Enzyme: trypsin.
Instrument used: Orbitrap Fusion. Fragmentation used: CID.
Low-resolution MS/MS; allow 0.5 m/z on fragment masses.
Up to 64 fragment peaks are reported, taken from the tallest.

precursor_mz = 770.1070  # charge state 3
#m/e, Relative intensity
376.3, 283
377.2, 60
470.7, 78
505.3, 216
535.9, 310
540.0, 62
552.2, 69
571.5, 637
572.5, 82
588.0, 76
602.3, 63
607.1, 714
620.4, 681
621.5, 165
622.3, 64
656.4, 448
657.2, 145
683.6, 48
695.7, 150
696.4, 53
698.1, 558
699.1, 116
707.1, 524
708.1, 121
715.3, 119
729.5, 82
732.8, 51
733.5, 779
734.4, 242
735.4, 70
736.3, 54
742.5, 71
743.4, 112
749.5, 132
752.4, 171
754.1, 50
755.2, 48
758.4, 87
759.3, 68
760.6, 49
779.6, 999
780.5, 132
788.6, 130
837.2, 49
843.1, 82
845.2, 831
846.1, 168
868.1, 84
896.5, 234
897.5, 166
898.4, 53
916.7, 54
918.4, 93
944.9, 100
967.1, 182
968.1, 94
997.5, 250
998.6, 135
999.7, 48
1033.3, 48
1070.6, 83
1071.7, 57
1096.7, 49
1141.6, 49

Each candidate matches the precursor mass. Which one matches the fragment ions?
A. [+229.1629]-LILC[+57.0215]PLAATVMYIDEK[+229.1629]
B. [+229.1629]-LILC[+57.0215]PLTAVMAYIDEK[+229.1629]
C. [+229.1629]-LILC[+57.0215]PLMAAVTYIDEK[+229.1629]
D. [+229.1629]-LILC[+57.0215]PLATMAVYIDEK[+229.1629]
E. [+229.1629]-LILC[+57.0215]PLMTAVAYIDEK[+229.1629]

Answer: C
Matches (b and y ions) = 6 for A, 7 for B, 10 for C, 6 for D and 8 for E.

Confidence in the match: firm
Labelled peaks: 376.3 -> y1, 505.3 -> y2, 620.4 -> y3, 733.5 -> y4, 896.5 -> y5, 997.5 -> y6, 1096.7 -> y7, 729.5 -> b4, 1070.6 -> b7, 535.9 -> b7²⁺, 1141.6 -> b8, 571.5 -> b8²⁺, 607.1 -> b9²⁺, 656.4 -> b10²⁺, 707.1 -> b11²⁺, 788.6 -> b12²⁺, 845.2 -> b13²⁺, 967.1 -> b15²⁺, 602.3 -> y3-H2O, 698.1 -> b11-H2O²⁺, 779.6 -> b12-H2O²⁺, 377.2 -> y1 13C, 621.5 -> y3 13C, 734.4 -> y4 13C, 897.5 -> y5 13C, 998.6 -> y6 13C, 1071.7 -> b7 13C